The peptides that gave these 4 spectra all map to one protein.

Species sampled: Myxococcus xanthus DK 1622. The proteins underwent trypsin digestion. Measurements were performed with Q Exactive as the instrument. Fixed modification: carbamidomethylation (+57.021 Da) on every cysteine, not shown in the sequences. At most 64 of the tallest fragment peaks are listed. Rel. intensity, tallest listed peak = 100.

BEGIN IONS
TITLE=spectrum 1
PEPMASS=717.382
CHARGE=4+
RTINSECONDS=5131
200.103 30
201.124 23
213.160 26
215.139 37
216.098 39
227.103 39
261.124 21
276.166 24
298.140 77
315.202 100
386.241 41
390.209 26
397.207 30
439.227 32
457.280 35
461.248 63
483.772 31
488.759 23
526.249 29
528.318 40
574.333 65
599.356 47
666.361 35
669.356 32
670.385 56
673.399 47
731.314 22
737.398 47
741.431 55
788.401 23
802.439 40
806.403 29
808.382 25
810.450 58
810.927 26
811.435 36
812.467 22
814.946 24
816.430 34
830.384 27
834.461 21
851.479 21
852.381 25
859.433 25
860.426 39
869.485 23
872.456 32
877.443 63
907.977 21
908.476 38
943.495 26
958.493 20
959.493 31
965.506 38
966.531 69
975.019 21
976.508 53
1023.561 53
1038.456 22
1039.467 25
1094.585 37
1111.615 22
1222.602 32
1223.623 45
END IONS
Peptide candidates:
* TNVNYTLAVISAPEAVEAGPGAAAAAAAPAK (confidence 0.99)
Labelled peaks:
- 315.202: y3
- 298.140: b3-NH3
- 966.531: y12
- 877.443: b8
- 670.385: y8
- 741.431: y9
- 976.508: b9
- 1023.561: y13
- 599.356: y7
- 1223.623: y15
- 386.241: y4
- 528.318: y6
- 227.103: internal PE
- 216.098: b2
- 860.426: b8-NH3
- 215.139: internal TL
- 1094.585: y14
- 457.280: y5
- 483.772: y12++
- 959.493: b9-NH3
- 397.207: internal PEAV
- 200.103: internal GAA
- 806.403: b7
- 526.249: internal PEAVE
- 213.160: internal VI
- 859.433: b8-H2O
- 788.401: b7-H2O
- 869.485: y11
- 201.124: y2-NH3
- 812.467: y10
- 958.493: b9-H2O

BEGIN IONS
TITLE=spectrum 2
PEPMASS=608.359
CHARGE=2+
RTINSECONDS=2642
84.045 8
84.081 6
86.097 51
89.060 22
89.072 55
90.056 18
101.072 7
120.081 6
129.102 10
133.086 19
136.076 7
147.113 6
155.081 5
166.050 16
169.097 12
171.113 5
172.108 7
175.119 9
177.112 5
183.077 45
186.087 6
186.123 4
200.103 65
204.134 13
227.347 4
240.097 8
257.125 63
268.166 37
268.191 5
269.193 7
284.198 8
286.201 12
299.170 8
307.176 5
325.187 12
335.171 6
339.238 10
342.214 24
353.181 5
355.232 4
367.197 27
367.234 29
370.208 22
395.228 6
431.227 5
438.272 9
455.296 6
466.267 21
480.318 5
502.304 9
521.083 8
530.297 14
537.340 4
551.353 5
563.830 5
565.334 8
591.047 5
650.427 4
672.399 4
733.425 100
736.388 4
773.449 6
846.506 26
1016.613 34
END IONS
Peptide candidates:
* AQGLIPAVVYGK (confidence 0.99)
Labelled peaks:
- 733.425: y7
- 200.103: b2
- 257.125: b3
- 86.097: imm. L/I
- 183.077: b2-NH3
- 268.166: internal PAV
- 1016.613: y10
- 367.234: internal PAVV
- 367.197: y3
- 846.506: y8
- 342.214: a4
- 370.208: b4
- 466.267: y4
- 530.297: internal PAVVY
- 204.134: y2
- 169.097: internal PA
- 129.102: y1-H2O
- 299.170: internal QGL
- 84.045: imm. Q-NH3
- 565.334: y5
- 284.198: internal GLI
- 240.097: b3-NH3
- 136.076: imm. Y
- 172.108: a2
- 101.072: imm. Q
- 147.113: y1
- 186.087: internal QG
- 84.081: imm. K-NH3
- 171.113: internal GL
- 353.181: b4-NH3
- 186.123: y2-H2O

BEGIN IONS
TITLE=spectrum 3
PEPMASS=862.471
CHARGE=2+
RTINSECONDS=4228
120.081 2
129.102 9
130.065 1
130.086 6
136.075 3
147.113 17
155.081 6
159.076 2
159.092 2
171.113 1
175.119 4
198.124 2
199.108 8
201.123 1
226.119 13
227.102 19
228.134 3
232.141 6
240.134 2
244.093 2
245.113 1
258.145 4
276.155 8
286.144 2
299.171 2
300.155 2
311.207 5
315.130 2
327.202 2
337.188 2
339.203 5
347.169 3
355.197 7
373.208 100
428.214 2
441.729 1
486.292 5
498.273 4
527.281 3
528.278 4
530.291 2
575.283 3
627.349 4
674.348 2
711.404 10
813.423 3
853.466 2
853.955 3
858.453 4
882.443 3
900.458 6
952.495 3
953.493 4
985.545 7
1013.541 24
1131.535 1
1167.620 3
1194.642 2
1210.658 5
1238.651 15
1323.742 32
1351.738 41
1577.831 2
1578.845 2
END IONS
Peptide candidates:
* REIEVWSLPGAIPEK (confidence 0.99)
Labelled peaks:
- 373.208: y3
- 1351.738: b12
- 1323.742: a12
- 1013.541: b8
- 227.102: internal PE
- 147.113: y1
- 1238.651: b11
- 226.119: internal PGA
- 711.404: y7
- 129.102: y1-H2O
- 276.155: y2
- 199.108: internal PE-CO
- 985.545: a8
- 355.197: y3-H2O
- 130.086: y1-NH3
- 155.081: internal PG
- 900.458: b7
- 486.292: y4
- 1210.658: a11
- 339.203: internal LPGA
- 258.145: y2-H2O
- 528.278: b4
- 627.349: b5
- 498.273: b8-H2O++
- 813.423: b6
- 853.955: parent-NH3++
- 882.443: b7-H2O
- 1167.620: b10
- 1578.845: b14 isotope
- 1577.831: b14
- 159.092: imm. W
- 853.466: parent-H2O++
- 441.729: b7-H2O++
- 201.123: internal SL

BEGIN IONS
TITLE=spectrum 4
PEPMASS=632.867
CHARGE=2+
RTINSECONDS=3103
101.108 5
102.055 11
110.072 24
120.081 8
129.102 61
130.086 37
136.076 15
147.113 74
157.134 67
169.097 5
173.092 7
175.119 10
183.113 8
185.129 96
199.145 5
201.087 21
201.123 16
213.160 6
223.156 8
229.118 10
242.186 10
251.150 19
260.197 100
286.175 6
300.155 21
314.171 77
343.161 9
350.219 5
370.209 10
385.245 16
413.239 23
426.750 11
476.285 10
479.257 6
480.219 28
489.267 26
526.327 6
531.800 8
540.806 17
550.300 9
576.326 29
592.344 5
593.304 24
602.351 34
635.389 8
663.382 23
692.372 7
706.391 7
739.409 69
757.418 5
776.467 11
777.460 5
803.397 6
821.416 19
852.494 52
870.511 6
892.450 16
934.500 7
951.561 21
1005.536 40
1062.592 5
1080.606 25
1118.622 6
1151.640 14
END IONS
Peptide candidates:
* IAEVLHINDLK (confidence 0.99)
Labelled peaks:
- 260.197: y2
- 185.129: b2
- 314.171: b3
- 147.113: y1
- 739.409: y6
- 157.134: a2
- 129.102: y1-H2O
- 852.494: y7
- 1005.536: b9
- 130.086: y1-NH3
- 602.351: y5
- 576.326: y10++
- 480.219: internal HIND
- 489.267: y4
- 1080.606: y9
- 110.072: imm. H
- 663.382: b6
- 413.239: b4
- 951.561: y8
- 201.087: internal AE
- 300.155: internal AEV
- 251.150: internal LH
- 540.806: y9++
- 201.123: internal EV-CO
- 385.245: a4
- 1151.640: y10
- 776.467: b7
- 102.055: imm. E
- 426.750: y7++
- 370.209: y6++
- 242.186: y2-H2O
- 229.118: internal EV
- 476.285: y8++
- 343.161: internal IND
- 223.156: internal LH-CO
- 531.800: y9-H2O++
- 635.389: a6
- 173.092: internal AE-CO
- 526.327: b5
- 213.160: internal VL
- 286.175: a3
- 1118.622: b10
- 1062.592: y9-H2O
- 101.108: imm. K
- 350.219: internal VLH

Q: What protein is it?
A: Large ribosomal subunit protein bL25 (rplY, Q1D293).

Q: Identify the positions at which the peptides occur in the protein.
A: AQGLIPAVVYGK (26-37), REIEVWSLPGAIPEK (131-145), IAEVLHINDLK (155-165), TNVNYTLAVISAPEAVEAGPGAAAAAAAPAK (174-204).

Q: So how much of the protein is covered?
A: covered=69; length=220 residues; coverage=31%